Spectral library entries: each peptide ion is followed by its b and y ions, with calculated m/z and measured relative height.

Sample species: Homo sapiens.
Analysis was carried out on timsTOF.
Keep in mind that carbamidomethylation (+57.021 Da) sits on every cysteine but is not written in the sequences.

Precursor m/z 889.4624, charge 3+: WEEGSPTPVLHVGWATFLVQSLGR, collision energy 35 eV
445.172  34% b3
659.383  100% y6
772.468  21% y7
823.902  45% b15²⁺
842.470  37% y15²⁺
892.004  13% y16²⁺
1039.581  40% y19²⁺
1091.621  24% y10
1176.129  37% y22²⁺
1334.722  48% y12

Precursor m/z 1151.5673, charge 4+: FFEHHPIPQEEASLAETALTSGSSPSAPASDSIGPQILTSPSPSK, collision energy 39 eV
515.282  53% y5
577.824  100% y11²⁺
602.314  54% y6
606.335  69% y12²⁺
891.468  40% y18²⁺
929.530  41% y9
982.463  63% b17²⁺
1106.061  47% y23²⁺
1178.087  48% y25²⁺
1211.663  44% y12
1228.611  80% y26²⁺

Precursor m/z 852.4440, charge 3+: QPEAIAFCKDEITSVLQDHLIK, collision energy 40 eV
260.197  77% y2
510.340  37% y4
523.260  38% b9²⁺
539.282  66% b5
577.332  90% y10²⁺
625.367  52% y5
633.874  52% y11²⁺
753.425  57% y6
866.509  65% y7
899.972  100% y15²⁺
917.419  46% b8
965.578  38% y8
1009.025  69% y17²⁺
1052.610  26% y9
1101.085  62% y19²⁺
1148.568  75% b20²⁺
1153.658  8% y10

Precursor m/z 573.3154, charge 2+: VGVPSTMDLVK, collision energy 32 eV
474.292  83% y4
605.333  63% y5
706.380  100% y6
793.412  73% y7
890.465  50% y8
1046.555  29% y10

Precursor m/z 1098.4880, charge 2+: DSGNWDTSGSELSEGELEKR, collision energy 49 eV
374.131  100% b4
545.341  49% y4
560.210  56% b5
731.405  46% y6
947.479  59% y8
1007.370  51% b10
1333.659  36% y12

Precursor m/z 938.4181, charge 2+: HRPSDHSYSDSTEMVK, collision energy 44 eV
246.181  81% y2
377.222  42% y3
593.279  100% b5
694.344  90% y6
730.338  44% b6
980.433  12% b8
1182.492  48% b10

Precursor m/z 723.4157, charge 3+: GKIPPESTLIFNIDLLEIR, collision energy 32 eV
299.208  61% b3
417.246  59% y3
493.287  65% y8²⁺
566.822  100% y9²⁺
649.361  69% b12²⁺
758.441  68% y6
810.436  31% b8
871.525  47% y7
935.520  47% y16²⁺

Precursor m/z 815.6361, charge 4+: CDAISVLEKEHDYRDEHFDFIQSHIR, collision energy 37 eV
276.065  40% b2
347.102  100% b3
460.186  57% b4
512.294  51% y4
547.218  71% b5
640.353  23% y5
714.855  45% y11²⁺
753.437  53% y6
888.413  6% b8
900.505  35% y7
916.418  58% b15²⁺
931.950  68% y14²⁺
989.464  73% y15²⁺
1015.532  54% y8
1016.508  56% b9
1049.468  60% b17²⁺
1057.993  69% y16²⁺
1122.515  65% y17²⁺
1123.003  56% b18²⁺
1145.551  19% b10
1162.600  27% y9

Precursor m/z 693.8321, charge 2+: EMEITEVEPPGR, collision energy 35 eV
329.193  70% y3
390.133  73% b3
426.246  100% y4
555.289  56% y5
654.357  19% y6
783.400  57% y7
832.376  23% b7
884.447  10% y8
997.531  40% y9
1126.574  70% y10

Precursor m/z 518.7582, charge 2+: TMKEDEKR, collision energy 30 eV
303.214  65% y2
432.257  31% y3
490.233  29% b4
547.283  47% y4
676.326  98% y5
804.421  100% y6
935.461  32% y7

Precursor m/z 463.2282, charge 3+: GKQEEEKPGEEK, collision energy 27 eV
276.155  30% y2
314.182  51% b3
344.187  46% y6²⁺
405.198  33% y3
443.225  23% b4
462.219  73% y4
463.733  46% b8²⁺
492.243  5% b9²⁺
537.751  40% y9²⁺
559.272  100% y5
572.267  25% b5
601.780  61% y10²⁺
687.367  28% y6
701.310  92% b6
829.405  34% b7
945.452  36% y8

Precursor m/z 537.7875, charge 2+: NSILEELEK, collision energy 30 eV
276.155  40% y2
389.239  100% y3
518.282  85% y4
647.325  74% y5
760.409  86% y6
873.493  78% y7
960.525  94% y8